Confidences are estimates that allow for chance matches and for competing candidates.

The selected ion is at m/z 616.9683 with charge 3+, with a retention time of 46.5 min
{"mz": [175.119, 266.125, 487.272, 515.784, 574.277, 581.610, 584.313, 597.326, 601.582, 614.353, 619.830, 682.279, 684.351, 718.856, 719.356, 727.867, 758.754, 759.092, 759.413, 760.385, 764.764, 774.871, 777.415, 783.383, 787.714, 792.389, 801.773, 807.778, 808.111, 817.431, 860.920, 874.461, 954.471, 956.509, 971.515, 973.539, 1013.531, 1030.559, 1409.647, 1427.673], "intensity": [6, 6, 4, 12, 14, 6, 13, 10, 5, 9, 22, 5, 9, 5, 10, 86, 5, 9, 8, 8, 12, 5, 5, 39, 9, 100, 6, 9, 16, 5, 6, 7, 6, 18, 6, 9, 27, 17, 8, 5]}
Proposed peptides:
* AGHESEAHGPVYPWRR (very strong)
Modifications: none | Molecular formula: C82H117N27O23 | Mass error: +0.8 ppm | Bonds covered: 11 of 15 | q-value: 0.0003 | From protein: Cartilage intermediate layer protein 2 (Cilp2, D3Z7H8)
Fragment assignments:
y_1: 175.119
b_3: 266.125
y_7 2+: 487.272
y_8 2+: 515.784
y_9 2+: 584.313
y_4-NH3: 597.326
y_4: 614.353
y_10 2+: 619.830
b_7: 682.279
y_11 2+: 684.351
y_12-H2O 2+: 718.856
y_12-NH3 2+: 719.356
y_12 2+: 727.867
y_5-NH3: 760.385
y_5: 777.415
y_13-H2O 2+: 783.383
y_13 2+: 792.389
y_14 2+: 860.920
y_7-NH3: 956.509
y_7: 973.539
y_8-NH3: 1013.531
y_8: 1030.559

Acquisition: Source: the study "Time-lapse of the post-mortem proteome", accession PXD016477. Species: Mus musculus. Recorded for this sample: strain: CBB6F1; material: mandible (dentary); genotype: wild type; treatment: post-mortem at 21 °C; time: 24 h post-mortem. The digesting enzyme was trypsin. The peptides were measured on Q Exactive.